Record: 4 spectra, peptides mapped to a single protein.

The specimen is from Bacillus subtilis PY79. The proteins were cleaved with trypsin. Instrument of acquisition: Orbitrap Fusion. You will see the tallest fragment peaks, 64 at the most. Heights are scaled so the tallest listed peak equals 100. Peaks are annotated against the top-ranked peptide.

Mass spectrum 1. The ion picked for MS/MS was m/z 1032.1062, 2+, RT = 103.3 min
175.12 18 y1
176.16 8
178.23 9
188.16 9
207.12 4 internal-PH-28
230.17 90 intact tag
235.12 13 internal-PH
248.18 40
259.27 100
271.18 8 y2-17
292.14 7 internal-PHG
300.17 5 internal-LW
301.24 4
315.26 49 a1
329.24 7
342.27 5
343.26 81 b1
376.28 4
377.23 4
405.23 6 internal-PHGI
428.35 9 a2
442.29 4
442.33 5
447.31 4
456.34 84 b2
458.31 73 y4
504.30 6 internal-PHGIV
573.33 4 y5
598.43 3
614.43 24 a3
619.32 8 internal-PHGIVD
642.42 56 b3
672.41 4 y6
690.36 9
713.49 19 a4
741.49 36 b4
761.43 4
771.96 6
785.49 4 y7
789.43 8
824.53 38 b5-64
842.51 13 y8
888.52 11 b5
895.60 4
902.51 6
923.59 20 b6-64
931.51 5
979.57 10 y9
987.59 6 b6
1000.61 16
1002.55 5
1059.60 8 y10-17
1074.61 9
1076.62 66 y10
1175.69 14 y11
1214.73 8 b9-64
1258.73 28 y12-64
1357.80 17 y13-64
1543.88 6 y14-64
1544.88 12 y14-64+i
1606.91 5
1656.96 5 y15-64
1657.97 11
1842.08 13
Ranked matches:
1. (tmt)-ILWVM(ox)VPHGIVDAVLR | 99%

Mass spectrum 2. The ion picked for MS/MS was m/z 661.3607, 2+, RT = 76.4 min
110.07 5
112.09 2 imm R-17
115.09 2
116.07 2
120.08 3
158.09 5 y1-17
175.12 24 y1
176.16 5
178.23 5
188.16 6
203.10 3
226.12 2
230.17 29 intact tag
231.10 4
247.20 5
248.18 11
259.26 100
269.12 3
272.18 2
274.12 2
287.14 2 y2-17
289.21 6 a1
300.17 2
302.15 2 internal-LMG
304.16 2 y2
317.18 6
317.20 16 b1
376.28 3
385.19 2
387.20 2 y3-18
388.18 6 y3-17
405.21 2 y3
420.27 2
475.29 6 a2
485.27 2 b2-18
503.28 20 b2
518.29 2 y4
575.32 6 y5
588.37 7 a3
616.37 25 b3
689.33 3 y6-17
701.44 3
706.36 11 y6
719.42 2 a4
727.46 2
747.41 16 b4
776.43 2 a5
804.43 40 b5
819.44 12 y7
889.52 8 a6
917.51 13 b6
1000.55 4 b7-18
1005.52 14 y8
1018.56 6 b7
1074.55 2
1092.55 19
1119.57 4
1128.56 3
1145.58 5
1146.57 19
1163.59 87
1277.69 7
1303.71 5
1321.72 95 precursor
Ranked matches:
1. (tmt)-SWLMGLTER | 99%

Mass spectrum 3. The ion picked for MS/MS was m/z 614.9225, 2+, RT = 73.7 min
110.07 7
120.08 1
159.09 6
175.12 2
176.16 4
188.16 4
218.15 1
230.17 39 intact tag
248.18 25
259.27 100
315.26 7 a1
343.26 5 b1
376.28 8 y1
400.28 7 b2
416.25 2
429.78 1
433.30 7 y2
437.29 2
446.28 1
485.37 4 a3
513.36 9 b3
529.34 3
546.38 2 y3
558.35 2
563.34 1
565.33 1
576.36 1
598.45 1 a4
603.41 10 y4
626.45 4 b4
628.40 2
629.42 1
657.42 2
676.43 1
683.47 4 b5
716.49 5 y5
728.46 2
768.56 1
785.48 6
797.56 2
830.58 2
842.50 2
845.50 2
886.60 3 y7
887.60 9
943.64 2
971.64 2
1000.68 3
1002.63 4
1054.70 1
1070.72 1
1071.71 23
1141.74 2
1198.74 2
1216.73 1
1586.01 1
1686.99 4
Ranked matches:
1. (tmt)-IGLIGLGK(tmt) | 99%

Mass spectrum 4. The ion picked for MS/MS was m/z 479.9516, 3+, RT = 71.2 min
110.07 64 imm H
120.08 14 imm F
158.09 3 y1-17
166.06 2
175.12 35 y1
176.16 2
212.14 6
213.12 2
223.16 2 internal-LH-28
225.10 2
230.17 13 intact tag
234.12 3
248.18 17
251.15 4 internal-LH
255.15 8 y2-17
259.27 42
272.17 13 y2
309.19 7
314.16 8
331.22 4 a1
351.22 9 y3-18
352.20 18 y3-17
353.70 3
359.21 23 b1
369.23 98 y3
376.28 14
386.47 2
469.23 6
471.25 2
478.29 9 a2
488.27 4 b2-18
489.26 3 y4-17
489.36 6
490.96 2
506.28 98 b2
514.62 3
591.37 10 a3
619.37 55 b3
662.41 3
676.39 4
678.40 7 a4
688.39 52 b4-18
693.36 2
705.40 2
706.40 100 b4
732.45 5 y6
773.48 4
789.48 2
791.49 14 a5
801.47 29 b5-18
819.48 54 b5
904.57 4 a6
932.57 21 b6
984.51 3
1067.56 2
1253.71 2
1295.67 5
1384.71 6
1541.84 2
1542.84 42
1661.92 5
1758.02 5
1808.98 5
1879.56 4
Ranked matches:
1. (tmt)-EFISLLHPPR | 99%

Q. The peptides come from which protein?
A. Putative 6-phosphogluconate dehydrogenase YqeC (yqeC, P54448).

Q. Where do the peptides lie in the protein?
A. IGLIGLGK (3-10), EFISLLHPPR (52-61), ILWVMVPHGIVDAVLR (62-77), SWLMGLTER (215-223).

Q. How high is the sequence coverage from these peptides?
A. 43 of 297 residues (14%).